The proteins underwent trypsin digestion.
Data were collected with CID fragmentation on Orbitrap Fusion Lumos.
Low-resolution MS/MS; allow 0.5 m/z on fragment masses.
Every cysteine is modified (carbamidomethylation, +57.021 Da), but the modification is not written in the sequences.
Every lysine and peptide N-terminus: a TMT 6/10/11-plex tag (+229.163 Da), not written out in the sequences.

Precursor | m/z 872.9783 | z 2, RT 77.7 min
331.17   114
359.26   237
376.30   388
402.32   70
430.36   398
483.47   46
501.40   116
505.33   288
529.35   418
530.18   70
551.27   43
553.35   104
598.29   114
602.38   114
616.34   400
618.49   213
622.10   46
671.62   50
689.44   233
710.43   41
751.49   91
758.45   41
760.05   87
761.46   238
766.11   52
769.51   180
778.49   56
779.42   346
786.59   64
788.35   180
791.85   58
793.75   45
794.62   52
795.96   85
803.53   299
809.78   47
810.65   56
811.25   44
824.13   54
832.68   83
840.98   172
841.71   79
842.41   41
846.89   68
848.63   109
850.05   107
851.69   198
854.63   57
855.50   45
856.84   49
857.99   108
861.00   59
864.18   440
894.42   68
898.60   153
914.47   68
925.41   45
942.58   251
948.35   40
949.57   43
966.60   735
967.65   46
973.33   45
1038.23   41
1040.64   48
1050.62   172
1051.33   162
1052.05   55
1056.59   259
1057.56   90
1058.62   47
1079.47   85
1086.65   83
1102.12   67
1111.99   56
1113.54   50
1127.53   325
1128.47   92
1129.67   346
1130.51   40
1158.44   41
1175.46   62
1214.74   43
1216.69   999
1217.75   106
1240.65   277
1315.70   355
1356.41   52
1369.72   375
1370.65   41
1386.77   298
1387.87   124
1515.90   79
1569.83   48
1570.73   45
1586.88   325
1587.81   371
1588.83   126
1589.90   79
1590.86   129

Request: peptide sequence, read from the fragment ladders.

The precursor's neutral mass is 1743.942 Da, given m/z 872.9783 and charge 2+.

Stepping through the y ions from the C-terminus, beginning from water plus a proton (19.018):
y1 376.30: +357.28 = K(+229.16)
y2 505.33: +129.03 = E
y3 618.49: +113.16 = L/I
y4 689.44: +70.95 = A
y5 803.53: +114.09 = N
y6 966.60: +163.07 = Y
y7 1129.67: +163.07 = Y
y8 1216.69: +87.02 = S
y9 1315.70: +99.01 = V
y10 1386.77: +71.07 = A
Spacing between the final y ion and MH+: 358.18 = E with the terminal +229.16

b ladder, read from the N-terminal end, beginning with a proton (1.007):
b1 359.26: +358.25 = E with the terminal +229.16
b2 430.36: +71.10 = A
b3 529.35: +98.99 = V
b4 616.34: +86.99 = S
b5 779.42: +163.08 = Y
b6 942.58: +163.16 = Y
b7 1056.59: +114.01 = N
b8 1127.53: +70.94 = A
b9 1240.65: +113.12 = L/I
b10 1369.72: +129.07 = E
Taking water and the last b ion from MH+ leaves 357.22 = K(+229.16)

Matched to EAVSYYNALEK, 1743.945 Da calc. The ladders do not distinguish L from I.

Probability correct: 0.99
Peaks accounted for:
| m/z | ion |
|---|---|
| 376.30 | y1 |
| 505.33 | y2 |
| 618.49 | y3 |
| 689.44 | y4 |
| 803.53 | y5 |
| 966.60 | y6 |
| 1129.67 | y7 |
| 1216.69 | y8 |
| 1315.70 | y9 |
| 1386.77 | y10 |
| 359.26 | b1 |
| 430.36 | b2 |
| 529.35 | b3 |
| 616.34 | b4 |
| 779.42 | b5 |
| 942.58 | b6 |
| 1056.59 | b7 |
| 1127.53 | b8 |
| 1240.65 | b9 |
| 1369.72 | b10 |
| 786.59 | y5-NH3 |
| 949.57 | y6-NH3 |
| 598.29 | b4-H2O |
| 761.46 | b5-H2O |
| 331.17 | a1 |
| 501.40 | a3 |
| 751.49 | a5 |
| 914.47 | a6 |
| 864.18 | precursor-H2O++ |
| 530.18 | b3 isotope |
| 967.65 | y6 isotope |
| 1057.56 | b7 isotope |
| 1128.47 | b8 isotope |
| 1130.51 | y7 isotope |
| 1217.75 | y8 isotope |
| 1370.65 | b10 isotope |
| 1387.87 | y10 isotope |